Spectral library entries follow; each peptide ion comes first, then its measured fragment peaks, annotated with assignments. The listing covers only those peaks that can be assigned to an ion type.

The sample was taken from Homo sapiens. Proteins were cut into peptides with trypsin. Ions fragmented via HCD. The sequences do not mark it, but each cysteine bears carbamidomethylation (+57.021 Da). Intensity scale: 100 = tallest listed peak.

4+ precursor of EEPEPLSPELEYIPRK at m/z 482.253
102.055 | 32 a1 / 129.102 | 21 y1-H2O / 130.086 | 10 y1-NH3 / 136.076 | 30 immonium Y / 147.113 | 21 y1 /
157.097 | 11 internal-SP-CO / 167.081 | 7 internal-SP-H2O / 183.150 | 15 internal-PL-CO / 185.092 | 12 internal-SP / 199.108 | 46 internal-EP-CO /
201.123 | 9 internal-LS / 211.144 | 9 internal-PL / 215.139 | 14 internal-EL-CO / 227.103 | 100 internal-EP / 231.097 | 16 a2 /
241.082 | 24 b2-H2O / 243.133 | 16 internal-EL / 254.161 | 8 internal-PR / 259.092 | 16 b2 / 296.126 | 8 internal-SPE-H2O /
298.176 | 18 internal-PLS / 314.133 | 16 internal-SPE / 324.155 | 58 internal-PEP / 338.134 | 10 b3-H2O / 340.186 | 14 internal-EPL /
356.146 | 13 b3 / 382.216 | 16 y9 3+ / 400.267 | 73 y3 / 437.240 | 8 internal-PEPL / 459.775 | 10 y7 2+ /
467.177 | 13 b4-H2O / 469.232 | 15 internal-PELE / 485.189 | 17 b4 / 513.351 | 21 y4 / 515.289 | 7 y8-H2O 2+ /
572.822 | 59 y9 2+ / 582.239 | 17 b5 / 607.335 | 8 y10-H2O 2+ / 616.338 | 27 y10 2+ / 632.290 | 12 internal-PELEY /
676.414 | 42 y5 / 805.457 | 37 y6 / 918.541 | 39 y7 / 1047.583 | 16 y8
Posterior probability: 0.99

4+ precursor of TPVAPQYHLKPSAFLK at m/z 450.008
101.071 | 12 immonium Q / 110.072 | 31 immonium H / 120.081 | 34 immonium F / 129.102 | 96 y1-H2O / 130.086 | 38 y1-NH3 /
136.076 | 38 immonium Y / 147.113 | 52 y1 / 171.113 | 72 a2 / 199.108 | 27 b2 / 260.197 | 17 y2 /
268.165 | 18 internal-PVA / 331.698 | 16 y6 2+ / 369.214 | 12 b4 / 424.745 | 73 y15 4+ / 424.996 | 100 y15 4+ 13C /
476.938 | 78 y12 3+ / 500.620 | 19 y13 3+ / 500.951 | 20 y13 3+ 13C / 520.817 | 14 y9 2+ / 526.241 | 13 internal-PQYH /
639.324 | 14 internal-PQYHL / 657.868 | 14 y11-NH3 2+ / 662.388 | 44 y6 / 666.380 | 12 y11 2+ / 666.882 | 12 y11 2+ 13C /
714.903 | 64 y12 2+ / 715.405 | 70 y12 2+ 13C / 750.421 | 21 y13 2+ / 750.922 | 28 y13 2+ 13C / 790.485 | 12 y7
Posterior probability: 0.99

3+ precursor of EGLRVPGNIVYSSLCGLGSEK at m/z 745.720
129.102 | 22 y1-H2O / 136.076 | 80 immonium Y / 147.113 | 15 y1 / 173.128 | 7 internal-SL-CO / 201.123 | 12 internal-SL /
223.107 | 9 internal-YS-CO / 235.144 | 12 internal-VY-CO / 251.103 | 8 internal-YS / 263.138 | 7 internal-VY / 269.125 | 12 internal-PGN /
363.187 | 16 y3 / 412.225 | 34 b8 2+ / 420.209 | 36 y4 / 459.759 | 7 b9-H2O 2+ / 468.767 | 69 b9 2+ /
518.302 | 31 b10 2+ / 533.294 | 9 y5 / 537.316 | 11 b5-H2O / 555.328 | 9 b5 / 590.315 | 37 y6 /
599.833 | 9 b11 2+ / 750.345 | 62 y7 / 805.431 | 12 b8-H2O / 823.443 | 100 b8 / 863.429 | 28 y8 /
908.530 | 18 a9 / 936.527 | 84 b9 / 950.461 | 39 y9 / 1007.595 | 10 a10 / 1035.598 | 51 b10 /
1182.555 | 8 y11-H2O / 1198.654 | 7 b11 / 1200.557 | 89 y11 / 1299.628 | 13 y12
Posterior probability: 0.99

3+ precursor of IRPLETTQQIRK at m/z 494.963
101.072 | 29 immonium Q / 102.056 | 14 immonium E / 130.086 | 9 y1-NH3 / 147.113 | 13 y1 / 175.119 | 14 b3-H2O 2+ /
211.145 | 10 internal-PL / 253.166 | 33 b2-NH3 / 270.193 | 33 b2 / 303.213 | 17 y2 / 305.189 | 12 b5 2+ /
328.198 | 17 y5-NH3 2+ / 336.711 | 12 y5 2+ / 346.709 | 12 b6-H2O 2+ / 355.714 | 12 b6 2+ / 387.235 | 26 y6 2+ /
397.232 | 32 b7-H2O 2+ / 416.298 | 40 y3 / 437.759 | 23 y7 2+ / 480.330 | 29 b4 / 488.961 | 35 precursor-H2O 3+ /
489.292 | 69 precursor-NH3 3+ / 544.358 | 87 y4 / 607.349 | 28 y10 2+ / 609.372 | 100 b5 / 655.389 | 32 y5-NH3 /
668.889 | 18 b11 2+ / 672.416 | 90 y5 / 692.411 | 33 b6-H2O / 710.421 | 56 b6 / 756.439 | 9 y6-NH3 /
773.464 | 36 y6 / 793.457 | 19 b7-H2O / 811.468 | 27 b7 / 874.512 | 17 y7
Posterior probability: 0.99

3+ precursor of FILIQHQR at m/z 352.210
101.072 | 3 immonium Q / 110.072 | 3 immonium H / 112.087 | 1 immonium R-NH3 / 120.081 | 100 immonium F / 175.119 | 9 y1 /
199.181 | 31 internal-IL-CO / 212.107 | 1 y3-NH3 2+ / 220.622 | 3 y3 2+ / 227.176 | 12 internal-IL / 233.165 | 37 a2 /
242.150 | 3 internal-IQ / 261.161 | 5 b2 / 276.137 | 7 y4-NH3 2+ / 284.652 | 3 y4 2+ / 286.151 | 1 y2-NH3 /
303.177 | 9 y2 / 341.194 | 14 y5 2+ / 389.223 | 3 y6-NH3 2+ / 397.736 | 30 y6 2+ / 440.237 | 23 y3 /
454.281 | 5 y7 2+ / 550.288 | 4 y4-H2O / 551.269 | 8 y4-NH3 / 568.296 | 53 y4 / 681.381 | 20 y5 /
794.464 | 3 y6
Posterior probability: 0.99

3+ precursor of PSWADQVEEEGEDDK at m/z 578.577
101.071 | 19 immonium Q / 102.055 | 100 immonium E / 129.102 | 44 y1-H2O / 130.087 | 22 y1-NH3 / 147.113 | 44 y1 /
159.091 | 24 immonium W / 185.092 | 14 b2 / 187.071 | 24 internal-AD / 201.123 | 28 internal-VE-CO / 229.119 | 50 internal-VE /
241.082 | 39 internal-EE-H2O / 244.093 | 19 internal-DQ / 259.093 | 30 internal-EE / 262.140 | 66 y2 / 302.100 | 19 internal-GED /
353.160 | 14 b3-H2O / 371.172 | 20 b3 / 377.166 | 42 y3 / 424.200 | 13 b4-H2O / 442.209 | 37 b4 /
539.222 | 17 b5-H2O / 557.236 | 65 b5 / 563.231 | 97 y5 / 657.298 | 15 a6 / 667.282 | 36 b6-H2O /
668.270 | 18 b6-NH3 / 674.261 | 24 y6-H2O / 685.293 | 77 b6 / 692.273 | 62 y6 / 784.364 | 28 b7 /
803.304 | 36 y7-H2O / 821.316 | 82 y7 / 932.346 | 39 y8-H2O / 950.357 | 77 y8 / 1049.421 | 13 y9
Posterior probability: 0.99